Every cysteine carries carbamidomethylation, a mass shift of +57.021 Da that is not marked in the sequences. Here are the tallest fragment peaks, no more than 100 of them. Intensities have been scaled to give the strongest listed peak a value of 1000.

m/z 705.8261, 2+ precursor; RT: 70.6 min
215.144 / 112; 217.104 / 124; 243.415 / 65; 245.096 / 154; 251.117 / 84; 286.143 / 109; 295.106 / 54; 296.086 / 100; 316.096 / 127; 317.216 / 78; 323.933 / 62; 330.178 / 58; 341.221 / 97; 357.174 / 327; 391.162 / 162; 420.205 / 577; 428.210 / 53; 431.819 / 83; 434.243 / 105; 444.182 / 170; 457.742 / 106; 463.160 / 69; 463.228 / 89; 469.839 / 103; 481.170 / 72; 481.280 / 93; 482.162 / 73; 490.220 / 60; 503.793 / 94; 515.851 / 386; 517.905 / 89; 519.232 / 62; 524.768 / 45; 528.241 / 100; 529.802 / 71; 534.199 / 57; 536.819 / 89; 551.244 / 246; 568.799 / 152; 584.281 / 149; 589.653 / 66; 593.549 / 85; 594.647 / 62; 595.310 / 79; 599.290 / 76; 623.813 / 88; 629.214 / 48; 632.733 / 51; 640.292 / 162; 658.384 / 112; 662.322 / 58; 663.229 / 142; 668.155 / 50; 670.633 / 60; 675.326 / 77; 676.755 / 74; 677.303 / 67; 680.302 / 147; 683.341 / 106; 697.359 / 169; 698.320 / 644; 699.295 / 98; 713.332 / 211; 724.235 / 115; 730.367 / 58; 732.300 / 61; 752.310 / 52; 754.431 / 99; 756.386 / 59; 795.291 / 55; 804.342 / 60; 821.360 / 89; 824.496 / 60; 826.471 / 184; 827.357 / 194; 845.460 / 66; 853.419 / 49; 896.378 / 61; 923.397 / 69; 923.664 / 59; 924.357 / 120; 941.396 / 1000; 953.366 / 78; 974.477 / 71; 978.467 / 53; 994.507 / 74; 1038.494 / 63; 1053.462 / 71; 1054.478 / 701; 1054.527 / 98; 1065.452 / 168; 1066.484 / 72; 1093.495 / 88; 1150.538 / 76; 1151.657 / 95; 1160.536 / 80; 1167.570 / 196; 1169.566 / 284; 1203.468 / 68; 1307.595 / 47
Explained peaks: 420.205: y4, 551.244: y5 +M, 827.357: y7 +EF, 941.396: y8 +N, 1054.478: y9 +L, 1167.570: y10 +L, 584.281: y10^2+, 357.174: b3 +NEL, 680.302: y6-H2O, 519.232: y9-NH3^2+, 1150.538: y10-NH3, 640.292: y11-NH3^2+, 481.170: FMDS internal
Assignment: NELLNEFMDSAK (confident, 99%)
Chemical formula: C60H95N15O22S | Share of listed intensity explained: 31% | Source protein: Small ribosomal subunit protein mS39 (PTCD3, Q2KI62) | Taxon: Bos taurus

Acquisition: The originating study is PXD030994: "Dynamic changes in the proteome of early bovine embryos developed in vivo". The sample under study is from Bos taurus. Conditions of this sample: strain: Holstein (donor dams); material: pooled embryos; setting: developed in vivo; time: blastocyst. The peptides result from digestion with trypsin. Instrument | timsTOF Pro.